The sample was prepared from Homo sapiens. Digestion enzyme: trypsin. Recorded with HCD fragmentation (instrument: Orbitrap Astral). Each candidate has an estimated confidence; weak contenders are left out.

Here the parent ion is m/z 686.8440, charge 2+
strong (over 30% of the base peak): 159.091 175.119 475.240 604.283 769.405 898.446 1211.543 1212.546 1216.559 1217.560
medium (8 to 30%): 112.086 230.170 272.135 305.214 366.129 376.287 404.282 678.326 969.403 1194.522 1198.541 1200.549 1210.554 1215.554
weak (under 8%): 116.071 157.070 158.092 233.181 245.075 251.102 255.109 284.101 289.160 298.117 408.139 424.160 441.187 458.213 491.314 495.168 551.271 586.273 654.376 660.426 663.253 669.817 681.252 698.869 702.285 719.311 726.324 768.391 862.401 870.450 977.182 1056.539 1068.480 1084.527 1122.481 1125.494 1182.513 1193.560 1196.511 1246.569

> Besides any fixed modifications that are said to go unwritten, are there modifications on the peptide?
Yes: a TMTpro tag on the N-terminus.

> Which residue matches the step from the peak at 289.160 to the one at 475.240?
A gap of 186.080 fits tryptophan (W), residue mass 186.079.

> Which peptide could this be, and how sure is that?
[TMTpro]-VSYDEWNR
Reliability: 99%

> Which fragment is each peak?
m/z 112.086: immonium R-NH3
m/z 158.092: y_1-NH3
m/z 159.091: immonium W
m/z 175.119: y_1
m/z 245.075: int DE
m/z 251.102: int SY
m/z 272.135: y_2-NH3
m/z 289.160: y_2
m/z 305.214: tag ion
m/z 366.129: int SYD
m/z 376.287: a_1
m/z 404.282: b_1
m/z 408.139: int YDE
m/z 458.213: y_3-NH3
m/z 475.240: y_3
m/z 491.314: b_2
m/z 495.168: int SYDE
m/z 586.273: y_4-H2O
m/z 604.283: y_4
m/z 654.376: b_3
m/z 678.326: precursor-NH3++
m/z 702.285: y_5-NH3
m/z 719.311: y_5
m/z 769.405: b_4
m/z 870.450: a_5
m/z 898.446: b_5
m/z 969.403: y_7
m/z 1084.527: b_6

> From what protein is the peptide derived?
Glycogen debranching enzyme (AGL, P35573), residues 1322 to 1329.

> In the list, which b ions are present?
b1, b2, b3, b4, b5 and b6.

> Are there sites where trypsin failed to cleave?
None were missed.

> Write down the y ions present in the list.
y1, y2, y3, y4, y5 and y7.